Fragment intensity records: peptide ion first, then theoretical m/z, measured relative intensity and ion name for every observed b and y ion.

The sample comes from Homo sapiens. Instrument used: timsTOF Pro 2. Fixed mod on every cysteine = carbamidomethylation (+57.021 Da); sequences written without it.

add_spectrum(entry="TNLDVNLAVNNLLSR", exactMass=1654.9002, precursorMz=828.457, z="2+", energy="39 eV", mass_to_charge=[262.151,329.182,375.235,444.209,543.277,602.362,716.405,770.404,815.473,841.441,886.510,999.595,1113.637,1212.706], I=[89,89,47,42,24,65,47,44,100,45,27,53,76,18], assignment=["y2","b3","y3","b4","b5","y5","y6","b7","y7","b8","y8","y9","y10","y11"])

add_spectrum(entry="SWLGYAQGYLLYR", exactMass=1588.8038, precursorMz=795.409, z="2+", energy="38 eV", mass_to_charge=[274.119,338.182,387.203,444.224,451.266,564.350,607.287,678.325,727.414,784.435,863.405,912.494,983.531,1203.616], I=[100,37,6,40,20,17,41,34,16,32,7,34,15,7], assignment=["b2","y2","b3","b4","y3","y4","b5","b6","y5","y6","b8","y7","y8","y10"])

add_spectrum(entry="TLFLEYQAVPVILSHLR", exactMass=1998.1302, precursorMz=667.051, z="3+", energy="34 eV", mass_to_charge=[362.207,467.795,475.292,512.294,517.329,604.334,616.877,625.378,738.462,762.930,767.397,819.472,837.531,893.007,895.456,934.583,966.493,1033.652,1104.689], I=[100,39,21,18,38,39,44,46,30,8,17,33,46,32,9,48,29,9,9], assignment=["b3","y8(2+)","b4","y4","y9(2+)","b5","y11(2+)","y5","y6","y13(2+)","b6","y14(2+)","y7","y15(2+)","b7","y8","b8","y9","y10"])

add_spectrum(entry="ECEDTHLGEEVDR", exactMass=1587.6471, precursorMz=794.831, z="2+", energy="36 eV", mass_to_charge=[290.081,518.257,635.198,647.299,704.321,772.257,817.405,954.464], I=[100,42,36,20,95,37,20,69], assignment=["b2","y4","b5","y5","y6","b6","y7","y8"])

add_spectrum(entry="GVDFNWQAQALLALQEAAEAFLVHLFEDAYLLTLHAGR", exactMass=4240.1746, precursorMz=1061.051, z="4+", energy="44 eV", mass_to_charge=[232.140,303.178,327.688,384.230,419.193,440.236,522.303,533.235,553.320,654.368,719.315,753.391,767.452,847.373,878.462,880.536,918.410,927.997,1043.600,1058.073,1114.637,1229.150,1293.671,1357.700], I=[32,45,64,62,14,25,64,41,100,18,29,34,44,98,84,12,35,34,12,69,14,35,50,15], assignment=["y2","y3","y6(2+)","y7(2+)","b4","y4","y9(2+)","b5","y5","y6","b6","y13(2+)","y7","b7","y15(2+)","y8","b8","y16(2+)","y9","y18(2+)","y10","y22(2+)","y23(2+)","y24(2+)"])

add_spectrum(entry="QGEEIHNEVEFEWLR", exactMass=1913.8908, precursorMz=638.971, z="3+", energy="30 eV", mass_to_charge=[288.203,315.130,375.700,444.173,469.204,474.282,583.260,603.325,611.299,656.794,679.828,694.315,736.370,750.393,800.891,865.413,879.436,893.923,937.401,978.504,1036.469,1221.590,1358.649], I=[30,18,100,31,58,76,30,98,30,25,39,21,25,45,24,42,53,32,8,16,7,6,7], assignment=["y2","b3","y5(2+)","b4","b8(2+)","y3","b10(2+)","y4","y9(2+)","b11(2+)","y10(2+)","b6","y11(2+)","y5","y12(2+)","y13(2+)","y6","y14(2+)","b8","y7","b9","y9","y10"])

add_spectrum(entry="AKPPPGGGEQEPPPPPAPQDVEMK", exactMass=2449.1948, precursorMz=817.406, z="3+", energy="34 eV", mass_to_charge=[297.192,394.245,396.206,407.196,423.705,506.264,556.276,573.283,604.803,605.341,621.291,621.809,653.329,670.336,701.855,718.862,766.377,791.405,802.907,846.403,919.463,972.976,1014.492,1028.986,1048.506,1111.545,1126.039,1145.559,1208.598,1242.611,1305.651,1339.664], I=[6,13,15,28,6,12,27,100,37,15,13,73,44,39,91,23,23,13,25,6,6,27,19,37,20,16,20,12,6,27,6,6], assignment=["b3","b4","b9(2+)","y3","y7(2+)","y4","y10(2+)","b12(2+)","y11(2+)","b7","y5","b13(2+)","y12(2+)","b14(2+)","y13(2+)","b15(2+)","y14(2+)","b9","b17(2+)","y7","b10","b20(2+)","y9","y20(2+)","b11","y10","y22(2+)","b12","y11","b13","y12","b14"])

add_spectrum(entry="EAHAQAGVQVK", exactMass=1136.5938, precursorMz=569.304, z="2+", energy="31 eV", mass_to_charge=[246.181,338.146,374.240,409.183,530.330,537.242,601.367,608.279,665.300,729.425,764.369,800.462,892.427,937.521,991.496], I=[19,91,17,66,59,67,74,84,40,100,72,41,34,41,17], assignment=["y2","b3","y3","b4","y5","b5","y6","b6","b7","y7","b8","y8","b9","y9","b10"])

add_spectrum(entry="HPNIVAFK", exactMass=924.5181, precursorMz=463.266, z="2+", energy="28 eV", mass_to_charge=[235.119,294.181,349.162,365.218,462.246,464.287,561.314,577.371,632.352,691.414,779.420,788.466], I=[48,59,50,100,38,26,24,25,73,61,13,64], assignment=["b2","y2","b3","y3","b4","y4","b5","y5","b6","y6","b7","y7"])

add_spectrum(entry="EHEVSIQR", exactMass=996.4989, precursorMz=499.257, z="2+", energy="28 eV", mass_to_charge=[267.109,303.178,396.151,416.262,495.220,503.294,582.252,602.362,731.405,868.464], I=[41,22,27,20,16,92,12,59,100,17], assignment=["b2","y2","b3","y3","b4","y4","b5","y5","y6","y7"])

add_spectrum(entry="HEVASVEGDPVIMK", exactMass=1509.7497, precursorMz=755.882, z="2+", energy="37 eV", mass_to_charge=[267.109,278.153,366.177,391.237,437.214,524.246,587.359,623.315,752.357,759.407,888.450,924.406,987.518,1021.458,1074.550,1120.527,1145.587,1244.656], I=[68,92,100,64,44,35,45,23,22,31,46,27,28,32,35,32,11,23], assignment=["b2","y2","b3","y3","b4","b5","y5","b6","b7","y7","y8","b9","y9","b10","y10","b11","y11","y12"])